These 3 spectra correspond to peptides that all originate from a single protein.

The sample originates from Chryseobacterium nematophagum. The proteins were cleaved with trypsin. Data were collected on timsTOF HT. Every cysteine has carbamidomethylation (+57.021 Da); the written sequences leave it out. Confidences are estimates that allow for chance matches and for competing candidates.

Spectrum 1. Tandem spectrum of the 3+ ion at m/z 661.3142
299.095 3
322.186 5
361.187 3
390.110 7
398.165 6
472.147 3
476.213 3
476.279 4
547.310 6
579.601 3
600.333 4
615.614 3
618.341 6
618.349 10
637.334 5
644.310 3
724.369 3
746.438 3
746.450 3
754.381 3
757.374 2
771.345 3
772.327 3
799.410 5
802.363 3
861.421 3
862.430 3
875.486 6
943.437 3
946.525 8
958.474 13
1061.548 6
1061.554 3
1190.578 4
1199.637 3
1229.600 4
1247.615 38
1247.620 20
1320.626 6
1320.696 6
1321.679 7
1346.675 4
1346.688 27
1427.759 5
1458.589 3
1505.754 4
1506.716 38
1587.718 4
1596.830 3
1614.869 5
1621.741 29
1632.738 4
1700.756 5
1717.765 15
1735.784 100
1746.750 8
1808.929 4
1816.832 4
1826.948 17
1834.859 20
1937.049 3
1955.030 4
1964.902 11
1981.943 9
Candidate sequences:
1) FVNDCVGEDAEKAASELK (firm, 99%)
Assigned peaks:
- 476.279: y4
- 547.310: y5
- 618.349: y6
- 746.438: y7
- 875.486: y8
- 946.525: y9
- 1061.548: y10
- 1190.578: y11
- 1247.615: y12
- 1346.675: y13
- 1506.716: y14
- 1621.741: y15
- 1735.784: y16
- 1834.859: y17
- 361.187: b3
- 476.213: b4
- 600.333: y6-H2O
- 1229.600: y12-H2O
- 802.363: y15-H2O 2+
- 1717.765: y16-H2O
- 1816.832: y17-H2O
- 390.110: NDC internal

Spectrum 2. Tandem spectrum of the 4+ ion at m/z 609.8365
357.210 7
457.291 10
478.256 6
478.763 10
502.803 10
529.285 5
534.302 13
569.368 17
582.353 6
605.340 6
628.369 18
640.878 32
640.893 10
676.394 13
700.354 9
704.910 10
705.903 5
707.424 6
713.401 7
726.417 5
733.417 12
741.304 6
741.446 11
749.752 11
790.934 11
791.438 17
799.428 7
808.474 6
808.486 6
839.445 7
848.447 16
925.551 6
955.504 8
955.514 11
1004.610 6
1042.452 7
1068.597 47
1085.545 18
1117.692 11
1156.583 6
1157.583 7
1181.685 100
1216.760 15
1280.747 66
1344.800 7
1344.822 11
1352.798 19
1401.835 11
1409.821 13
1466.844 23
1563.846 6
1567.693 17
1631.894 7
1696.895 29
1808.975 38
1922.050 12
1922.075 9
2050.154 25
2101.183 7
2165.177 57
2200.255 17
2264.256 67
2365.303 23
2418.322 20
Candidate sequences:
1) ATVDKILDDGGAVILM(+15.99)THLGRPK (firm, 99%)
Assigned peaks:
- 457.291: y4
- 707.424: y6
- 808.474: y7
- 955.514: y8
- 478.256: y8 2+
- 1068.597: y9
- 1181.685: y10
- 1280.747: y11
- 640.878: y11 2+
- 676.394: y12 2+
- 704.910: y13 2+
- 733.417: y14 2+
- 790.934: y15 2+
- 848.447: y16 2+
- 1808.975: y17
- 1922.050: y18
- 2050.154: y19
- 2165.177: y20
- 2264.256: y21
- 2365.303: y22
- 628.369: b6
- 741.446: b7
- 1085.545: b11
- 1156.583: b12
- 791.438: y7-NH3
- 1216.760: y11-CH4SO
- 1401.835: y14-CH4SO
- 1563.846: y15-NH3
- 1631.894: y16-CH4SO
- 2101.183: y20-CH4SO
- 2200.255: y21-CH4SO
- 839.445: b8-NH3
- 605.340: precursor-H2O 4+
- 357.210: DKI internal
- 1157.583: b12 isotope

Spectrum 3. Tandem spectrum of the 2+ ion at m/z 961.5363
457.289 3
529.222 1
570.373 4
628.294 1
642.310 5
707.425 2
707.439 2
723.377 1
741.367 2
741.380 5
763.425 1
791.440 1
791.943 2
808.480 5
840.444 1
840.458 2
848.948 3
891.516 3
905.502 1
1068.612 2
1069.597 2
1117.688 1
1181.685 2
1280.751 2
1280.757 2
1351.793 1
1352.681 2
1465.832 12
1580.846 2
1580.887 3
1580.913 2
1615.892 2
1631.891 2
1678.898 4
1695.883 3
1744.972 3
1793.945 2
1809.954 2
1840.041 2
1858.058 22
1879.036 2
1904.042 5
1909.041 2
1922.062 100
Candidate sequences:
1) ILDDGGAVILM(+15.99)THLGRPK (firm, 99%)
Assigned peaks:
- 457.289: y4
- 570.373: y5
- 707.425: y6
- 808.480: y7
- 1181.685: y10
- 1280.751: y11
- 1351.793: y12
- 1465.832: y14
- 1580.846: y15
- 1695.883: y16
- 642.310: b7
- 741.380: b8
- 1352.681: b13
- 1678.898: b16
- 891.516: y8-CH4SO
- 1117.688: y10-CH4SO
- 1631.891: y16-CH4SO
- 1744.972: y17-CH4SO
- 1922.062: precursor

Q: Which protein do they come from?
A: Phosphoglycerate kinase (pgk, A0A3M7LE31).

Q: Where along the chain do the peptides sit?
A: ATVDKILDDGGAVILMTHLGRPK (41-63), ILDDGGAVILMTHLGRPK (46-63), FVNDCVGEDAEKAASELK (89-106).

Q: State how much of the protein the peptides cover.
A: Coverage by residue: 41 of 396 (10%).